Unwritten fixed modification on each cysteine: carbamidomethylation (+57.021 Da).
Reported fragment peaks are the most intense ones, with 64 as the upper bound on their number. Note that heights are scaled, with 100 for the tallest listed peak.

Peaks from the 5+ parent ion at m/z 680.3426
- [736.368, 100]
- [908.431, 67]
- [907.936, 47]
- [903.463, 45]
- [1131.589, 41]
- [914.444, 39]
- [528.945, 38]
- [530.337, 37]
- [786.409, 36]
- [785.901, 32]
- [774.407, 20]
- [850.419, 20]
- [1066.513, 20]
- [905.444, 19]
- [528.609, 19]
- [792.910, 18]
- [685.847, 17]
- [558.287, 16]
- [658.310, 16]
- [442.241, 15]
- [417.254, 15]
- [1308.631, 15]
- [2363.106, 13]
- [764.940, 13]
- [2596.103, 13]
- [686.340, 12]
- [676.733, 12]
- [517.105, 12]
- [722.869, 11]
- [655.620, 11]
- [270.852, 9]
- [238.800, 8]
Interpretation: GRLDSELRGMQDLVEDFKNKYEDEINKR
Confidence: strong, 90%
PTMs: none
Formula: C144H233N43O50S
Monoisotopic mass: 3396.6732 Da
Taxon: Homo sapiens
Stretches of unproven order: G1-D4, S5-E6, L7-M10, Q11-L13, F17-K18, N19-K20, D23-E24, N26-R28
Assigned peaks: 417.254 (y3), 530.337 (y4), 774.407 (y6), 903.463 (y7), 1066.513 (y8), 1308.631 (y10), 528.609 (y12 3+), 914.444 (y14 2+), 442.241 (b4), 658.310 (b6), 558.287 (b10 2+), 736.368 (b13 2+), 785.901 (b14 2+), 850.419 (b15 2+), 907.936 (b16 2+), 905.444 (y14-H2O 2+), 676.733 (parent-H2O 5+), 786.409 (b14 2+ 13C), 908.431 (b16 2+ 13C)

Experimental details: The sample derives from Homo sapiens. The sample: material: urine; method: MStern blot, Q Exactive, 75 min gradient, DDA. enzyme=trypsin. Fragmentation: HCD.